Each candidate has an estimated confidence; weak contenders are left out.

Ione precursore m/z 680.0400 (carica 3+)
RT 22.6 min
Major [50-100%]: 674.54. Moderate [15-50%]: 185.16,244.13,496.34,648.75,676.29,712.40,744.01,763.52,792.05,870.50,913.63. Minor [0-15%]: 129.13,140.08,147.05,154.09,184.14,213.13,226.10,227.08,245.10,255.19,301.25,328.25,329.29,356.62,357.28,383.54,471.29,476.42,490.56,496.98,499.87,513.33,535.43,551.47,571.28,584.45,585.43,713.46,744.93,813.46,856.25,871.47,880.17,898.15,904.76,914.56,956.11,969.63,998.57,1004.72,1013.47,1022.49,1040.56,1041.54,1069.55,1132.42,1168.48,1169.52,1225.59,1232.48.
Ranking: {"VIDKGPGGGSTAQGTGALARPK": "99%"}
PTMs: none
Formula: C86H148N28O29
Calculated mass: 2037.0967 Da
Error: +0.7 ppm
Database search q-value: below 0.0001
Order taken from the database: V1-I2, P6-T11, G16-A17, A19-R20
Interpreted peaks: y1-H2O = 129.13, y1 = 147.05, a2 = 185.16, b2 = 213.13, y2-H2O = 226.10, y2 = 244.13, y7++ = 356.62, y4 = 471.29, b11-H2O++ = 476.42, b5-NH3 = 496.34, y10++ = 499.87, b5 = 513.33, y11++ = 535.43, y19+++ = 571.28, y5 = 584.45, y14-H2O++ = 648.75, y7 = 712.40, y7 13C = 713.46, y17++ = 763.52, y18++ = 792.05, y8 = 813.46, y19++ = 856.25, y9 = 870.50, y9 13C = 871.47, b20++ = 898.15, y20++ = 913.63, y10 = 998.57, b12-H2O = 1022.49, b12 = 1040.56, b12 13C = 1041.54, y11 = 1069.55, b13 = 1168.48, b14 = 1225.59

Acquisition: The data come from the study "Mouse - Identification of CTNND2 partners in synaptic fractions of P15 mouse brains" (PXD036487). Organism: Mus musculus. Sample conditions: strain: Swiss; material: brain synaptic membrane fraction; time: postnatal day 15. Proteolytic enzyme: trypsin. Instrument used: Orbitrap Fusion. Fragmentation used: HCD. Fragment tolerance: 0.5 m/z.